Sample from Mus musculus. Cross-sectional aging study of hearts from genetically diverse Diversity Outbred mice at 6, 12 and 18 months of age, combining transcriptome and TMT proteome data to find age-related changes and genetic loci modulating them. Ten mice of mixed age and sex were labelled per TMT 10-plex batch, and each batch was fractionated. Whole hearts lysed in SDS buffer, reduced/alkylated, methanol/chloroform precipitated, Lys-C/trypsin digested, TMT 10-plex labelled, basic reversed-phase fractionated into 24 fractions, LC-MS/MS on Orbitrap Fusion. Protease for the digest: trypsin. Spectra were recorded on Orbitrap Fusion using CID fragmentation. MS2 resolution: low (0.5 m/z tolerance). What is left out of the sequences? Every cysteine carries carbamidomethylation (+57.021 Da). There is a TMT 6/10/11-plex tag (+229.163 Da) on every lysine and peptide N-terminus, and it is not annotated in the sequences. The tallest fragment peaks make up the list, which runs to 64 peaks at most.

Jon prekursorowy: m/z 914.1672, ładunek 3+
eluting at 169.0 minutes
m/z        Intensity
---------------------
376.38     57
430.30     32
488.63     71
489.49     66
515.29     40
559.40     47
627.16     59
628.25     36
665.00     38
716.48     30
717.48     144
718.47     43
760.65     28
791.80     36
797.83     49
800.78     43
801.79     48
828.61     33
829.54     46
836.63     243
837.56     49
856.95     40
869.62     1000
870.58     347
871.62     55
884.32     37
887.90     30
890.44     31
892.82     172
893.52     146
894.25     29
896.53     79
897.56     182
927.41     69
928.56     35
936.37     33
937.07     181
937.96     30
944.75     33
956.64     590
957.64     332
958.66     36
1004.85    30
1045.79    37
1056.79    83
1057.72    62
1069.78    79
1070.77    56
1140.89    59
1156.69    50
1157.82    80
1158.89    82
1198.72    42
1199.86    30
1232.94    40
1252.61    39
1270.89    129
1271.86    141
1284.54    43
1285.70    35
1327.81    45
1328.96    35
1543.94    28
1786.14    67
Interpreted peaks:
488.63: y(4)
559.40: y(5)
869.62: y(9)
956.64: y(10)
1069.78: y(11)
1140.89: y(12)
430.30: b(2)
717.48: b(5)
1056.79: b(8)
1157.82: b(9)
1270.89: b(10)
1327.81: b(11)
1543.94: b(13)
836.63: b(15) 2+
892.82: b(16) 2+
718.47: b(5) 13C
870.58: y(9) 13C
957.64: y(10) 13C
1057.72: b(8) 13C
1070.77: y(11) 13C
1328.96: b(11) 13C
Proposed peptide: VTASEPLETLGSEGALSPGGVASLLR (99%)
Formula: C116[13C]4H203N30[15N]O41 | Theoretical neutral mass: 2739.4857 Da | Explained intensity: 61% | Bond coverage: 13 of 25 | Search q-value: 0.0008 | Residues whose order the peaks leave open: V1-T2, A3-E5, P6-E8, S12-E13, P18-V21, S23-R26